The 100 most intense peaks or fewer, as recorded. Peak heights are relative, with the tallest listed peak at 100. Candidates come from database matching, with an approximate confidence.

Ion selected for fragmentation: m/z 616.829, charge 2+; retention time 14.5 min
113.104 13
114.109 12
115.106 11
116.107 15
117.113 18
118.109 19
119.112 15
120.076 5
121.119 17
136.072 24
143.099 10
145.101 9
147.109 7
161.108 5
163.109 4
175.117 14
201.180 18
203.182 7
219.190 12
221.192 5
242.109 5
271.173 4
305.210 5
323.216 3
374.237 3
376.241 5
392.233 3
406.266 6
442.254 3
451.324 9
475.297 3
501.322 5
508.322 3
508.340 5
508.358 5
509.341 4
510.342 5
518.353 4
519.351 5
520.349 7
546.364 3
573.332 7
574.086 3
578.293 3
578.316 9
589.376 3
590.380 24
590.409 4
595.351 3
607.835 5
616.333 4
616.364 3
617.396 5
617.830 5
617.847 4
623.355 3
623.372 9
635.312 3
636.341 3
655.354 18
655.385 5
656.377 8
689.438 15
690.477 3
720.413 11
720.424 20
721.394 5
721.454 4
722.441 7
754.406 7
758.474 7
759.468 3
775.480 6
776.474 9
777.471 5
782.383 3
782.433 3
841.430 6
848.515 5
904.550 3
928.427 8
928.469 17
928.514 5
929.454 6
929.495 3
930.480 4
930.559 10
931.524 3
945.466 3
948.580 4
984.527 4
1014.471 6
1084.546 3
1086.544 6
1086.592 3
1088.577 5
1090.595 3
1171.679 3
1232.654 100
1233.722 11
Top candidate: [+304.2054]-SADGFYIR
Match probability: 0.90
Not ruled out: none
Modifications: an iTRAQ 8-plex tag on the N-terminus | Share of listed intensity explained: 22% | Precursor neutral mass: 1231.643 Da
Ion assignments: 118.109 (reporter), 655.354 (y(5)), 117.113 (reporter), 121.119 (reporter), 119.112 (reporter), 116.107 (reporter), 175.117 (y(1)), 113.104 (reporter), 114.109 (reporter), 115.106 (reporter), 578.316 (b(3)), 841.430 (y(7)), 607.835 (precursor-H2O^2), 271.173 (y(2)-NH3), 945.466 (b(6))

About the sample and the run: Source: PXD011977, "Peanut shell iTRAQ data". This sample is of Arachis hypogaea origin. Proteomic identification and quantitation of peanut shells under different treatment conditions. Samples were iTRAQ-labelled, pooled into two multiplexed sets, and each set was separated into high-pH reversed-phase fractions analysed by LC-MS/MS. Sample details: run type: fraction series; material: shell; extract: high-pH reversed-phase peptide fraction; itraq channels: mixed treatment conditions. Peptides were generated by digestion with trypsin. Measured on TripleTOF 5600.